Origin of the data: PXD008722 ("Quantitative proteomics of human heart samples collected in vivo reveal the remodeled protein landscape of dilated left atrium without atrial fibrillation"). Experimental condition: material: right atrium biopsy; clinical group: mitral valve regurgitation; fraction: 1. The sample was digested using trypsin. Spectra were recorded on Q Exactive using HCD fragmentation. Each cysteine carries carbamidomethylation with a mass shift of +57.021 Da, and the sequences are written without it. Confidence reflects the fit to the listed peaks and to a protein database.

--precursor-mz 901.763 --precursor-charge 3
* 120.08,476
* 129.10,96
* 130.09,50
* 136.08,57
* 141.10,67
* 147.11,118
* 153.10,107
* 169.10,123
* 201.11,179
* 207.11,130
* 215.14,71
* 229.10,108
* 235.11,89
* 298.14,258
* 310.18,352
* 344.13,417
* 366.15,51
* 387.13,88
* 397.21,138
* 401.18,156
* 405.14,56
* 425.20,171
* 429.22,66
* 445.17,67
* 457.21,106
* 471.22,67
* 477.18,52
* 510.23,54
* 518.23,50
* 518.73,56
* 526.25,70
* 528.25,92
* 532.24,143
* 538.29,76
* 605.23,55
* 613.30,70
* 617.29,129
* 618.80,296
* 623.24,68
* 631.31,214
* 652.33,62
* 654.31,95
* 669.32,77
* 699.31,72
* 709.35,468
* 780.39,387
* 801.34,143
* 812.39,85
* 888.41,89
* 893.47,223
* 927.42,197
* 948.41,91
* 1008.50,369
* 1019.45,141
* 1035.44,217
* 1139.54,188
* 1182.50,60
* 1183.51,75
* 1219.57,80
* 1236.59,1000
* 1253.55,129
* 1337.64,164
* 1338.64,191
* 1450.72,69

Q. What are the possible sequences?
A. FSPAEVEQM(+15.99)FALTPMDLAGNIDYK, almost certain, 99%

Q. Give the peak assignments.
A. 120.08 immonium F | 129.10 y1-H2O | 130.09 y1-NH3 | 136.08 immonium Y | 141.10 int(PA-CO) | 147.11 y1 | 169.10 int(PA) | 201.11 int(PM-CO) | 207.11 a2 | 215.14 int(LT) | 229.10 int(PM) | 235.11 b2 | 298.14 int(PAE) | 310.18 y2 | 344.13 int(PMD) | 366.15 int(M(+15.99)FA) | 387.13 int(EQM(+15.99)-H2O) | 397.21 int(PAEV) | 405.14 int(EQM(+15.99)) | 425.20 y3 | 445.17 int(TPMD) | 457.21 int(PMDL) | 526.25 int(PAEVE) | 528.25 int(PMDLA) | 532.24 b5 | 538.29 y4 | 613.30 b6-H2O | 618.80 y11++ | 631.31 b6 | 652.33 y5 | 654.31 int(PAEVEQ) | 669.32 y12++ | 709.35 y6 | 780.39 y7 | 888.41 b8 | 893.47 y8 | 1008.50 y9 | 1035.44 b9 | 1139.54 y10 | 1219.57 y11-NH3 | 1236.59 y11 | 1253.55 b11 | 1337.64 y12 | 1338.64 y12 13C | 1450.72 y13

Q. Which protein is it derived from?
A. Myosin regulatory light chain 2, atrial isoform (MYL7, Q01449), residues 138 to 161.

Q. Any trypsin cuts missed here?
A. No.

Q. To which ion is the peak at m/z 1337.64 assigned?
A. The ion y12 gives the peak at m/z 1337.64; it corresponds to the last 12 residues (TPMDLAGNIDYK), charge 1+.

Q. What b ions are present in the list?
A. b2, b5, b6, b8, b9 and b11.